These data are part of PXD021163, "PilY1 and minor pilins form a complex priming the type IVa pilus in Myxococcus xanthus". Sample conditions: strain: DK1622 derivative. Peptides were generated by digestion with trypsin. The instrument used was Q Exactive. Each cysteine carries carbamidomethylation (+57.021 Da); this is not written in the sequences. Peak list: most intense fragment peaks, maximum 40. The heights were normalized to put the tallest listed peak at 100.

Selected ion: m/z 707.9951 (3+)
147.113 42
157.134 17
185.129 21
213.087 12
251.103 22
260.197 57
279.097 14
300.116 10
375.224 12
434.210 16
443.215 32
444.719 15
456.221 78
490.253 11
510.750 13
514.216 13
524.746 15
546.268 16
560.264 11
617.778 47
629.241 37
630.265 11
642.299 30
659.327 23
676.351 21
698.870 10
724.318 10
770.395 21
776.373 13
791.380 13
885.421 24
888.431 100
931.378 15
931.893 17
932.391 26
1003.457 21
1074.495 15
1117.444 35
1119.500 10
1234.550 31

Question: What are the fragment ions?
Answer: 147.11 [y1]; 213.09 [internal-DP]; 251.10 [internal-DY-CO]; 260.20 [y2]; 279.10 [internal-DY]; 375.22 [y3]; 434.21 [b7-H2O²⁺]; 443.22 [b7²⁺]; 444.72 [y8²⁺]; 456.22 [b4]; 490.25 [y4]; 514.22 [internal-PDSVD]; 524.75 [b8²⁺]; 560.26 [b9²⁺]; 617.78 [b10²⁺]; 629.24 [internal-PDSVDD]; 642.30 [b5]; 659.33 [y6-NH3]; 676.35 [y6]; 770.40 [b6]; 791.38 [y7]; 885.42 [b7]; 888.43 [y8]; 931.89 [b16²⁺]; 932.39 [b16²⁺ isotope]; 1003.46 [y9]; 1074.50 [y10]; 1234.55 [b10]

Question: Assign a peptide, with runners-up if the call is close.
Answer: RPSDWKDYADPDSVDDIK
Posterior probability: 99%

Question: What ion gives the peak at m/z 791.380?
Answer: The peak at m/z 791.380 is y7: the last 7 residues (DSVDDIK), charge 1+.

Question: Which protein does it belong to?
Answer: Vegetative protein (vegA, P07935), residues 140 to 157; the same sequence is also encoded elsewhere (other genes: 2).